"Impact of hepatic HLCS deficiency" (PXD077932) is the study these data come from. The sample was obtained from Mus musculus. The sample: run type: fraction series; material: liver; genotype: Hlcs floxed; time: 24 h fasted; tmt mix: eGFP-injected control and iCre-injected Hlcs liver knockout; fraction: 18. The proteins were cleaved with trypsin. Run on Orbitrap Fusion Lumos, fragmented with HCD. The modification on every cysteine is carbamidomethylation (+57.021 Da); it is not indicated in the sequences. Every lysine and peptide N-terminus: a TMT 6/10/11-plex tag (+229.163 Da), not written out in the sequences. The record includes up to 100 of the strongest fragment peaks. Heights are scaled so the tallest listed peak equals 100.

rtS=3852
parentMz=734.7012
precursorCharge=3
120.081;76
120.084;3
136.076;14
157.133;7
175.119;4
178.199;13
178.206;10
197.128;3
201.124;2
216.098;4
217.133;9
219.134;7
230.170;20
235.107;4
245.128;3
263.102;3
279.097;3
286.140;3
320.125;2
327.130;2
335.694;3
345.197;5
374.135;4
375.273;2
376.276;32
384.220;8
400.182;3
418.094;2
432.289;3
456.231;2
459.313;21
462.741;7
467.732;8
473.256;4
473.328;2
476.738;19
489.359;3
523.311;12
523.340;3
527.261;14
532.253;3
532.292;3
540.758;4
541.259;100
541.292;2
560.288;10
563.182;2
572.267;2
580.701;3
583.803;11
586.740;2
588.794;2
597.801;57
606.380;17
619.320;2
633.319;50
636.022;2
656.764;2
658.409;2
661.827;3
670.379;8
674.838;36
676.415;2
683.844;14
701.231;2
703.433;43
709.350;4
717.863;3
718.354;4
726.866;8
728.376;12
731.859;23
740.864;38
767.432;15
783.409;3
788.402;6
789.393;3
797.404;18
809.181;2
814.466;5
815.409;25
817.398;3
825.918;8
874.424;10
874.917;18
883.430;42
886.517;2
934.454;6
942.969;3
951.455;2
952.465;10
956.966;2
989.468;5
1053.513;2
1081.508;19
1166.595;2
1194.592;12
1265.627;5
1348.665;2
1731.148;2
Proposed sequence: DQSPASHEIATNLGDFAIS [very high]
PTMs: only the fixed ones
Chemical formula: C92[13C]4H149N24[15N]O34
Calculated mass: 2201.0803 Da
Precursor mass error: +0.7 ppm
Neutral mass: 2201.082 Da
Specificity: one end was not made by the enzyme
Order not fixed by the main ion series: P4-A5, I18-S19
Marked peaks: 120.081: F immonium; 201.124: y2-H2O+; 216.098: internal QS; 219.134: y2+; 230.170: intact tag; 235.107: internal DF-CO; 263.102: internal DF; 286.140: internal LGD; 320.125: internal GDF; 345.197: b1+; 400.182: internal NLGD; 456.231: b2-NH3+; 467.732: b7-H2O++; 473.256: b2+; 476.738: b7++; 532.253: b8-H2O++; 532.292: a3+; 541.259: b8++; 560.288: b3+; 588.794: b9-H2O++; 597.801: b9++; 633.319: b10++; 674.838: b11-H2O++; 683.844: b11++; 728.376: b5+; 731.859: b12-H2O++; 740.864: b12++; 788.402: b13-H2O++; 797.404: b13++; 815.409: b6+; 817.398: b14-NH3++; 825.918: b14++; 874.424: b15-H2O++; 874.917: b15-NH3++; 883.430: b15++; 934.454: b7-H2O+; 952.465: b7+; 956.966: b16++; 1053.513: a8+; 1081.508: b8+; 1166.595: a9+; 1194.592: b9+; 1265.627: b10+; 1348.665: b11-H2O+